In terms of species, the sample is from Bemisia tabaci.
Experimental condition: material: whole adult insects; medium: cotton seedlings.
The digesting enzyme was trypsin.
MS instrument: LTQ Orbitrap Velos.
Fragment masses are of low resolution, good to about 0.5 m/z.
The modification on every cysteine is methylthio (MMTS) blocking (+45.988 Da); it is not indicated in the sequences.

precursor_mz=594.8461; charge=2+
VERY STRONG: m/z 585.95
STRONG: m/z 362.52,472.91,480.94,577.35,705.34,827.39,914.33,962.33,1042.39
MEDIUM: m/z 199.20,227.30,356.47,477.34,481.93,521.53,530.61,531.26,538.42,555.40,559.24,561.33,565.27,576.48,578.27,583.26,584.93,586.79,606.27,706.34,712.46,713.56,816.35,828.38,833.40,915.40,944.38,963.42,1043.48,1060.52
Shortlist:
* IIEKVEDSKK 0.99
Formula: C52H93N13O18
Monoisotopic mass: 1187.6762 Da
Backbone bonds with an ion: 9 of 9
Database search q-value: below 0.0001
Protein: Succinate--CoA ligase [GDP-forming] subunit beta, mitochondrial (BEMITA_LOCUS2141, A0A9P0A1W0)
Location: 90-99
Observed mass: 1187.678 Da
Order not fixed by the main ion series: none
Peak identities: 199.20 is a2, 227.30 is b2, 472.91 is y8-H2O²⁺, 477.34 is y4, 538.42 is y9²⁺, 555.40 is a5, 565.27 is b5-H2O, 583.26 is b5, 585.95 is prec-H2O²⁺, 606.27 is y5, 705.34 is y6, 706.34 is y6 iso1, 712.46 is b6, 816.35 is y7-NH3, 827.39 is b7, 828.38 is b7 iso1, 833.40 is y7, 914.33 is b8, 915.40 is b8 iso1, 944.38 is y8-H2O, 962.33 is y8, 963.42 is y8 iso1, 1042.39 is b9, 1043.48 is b9 iso1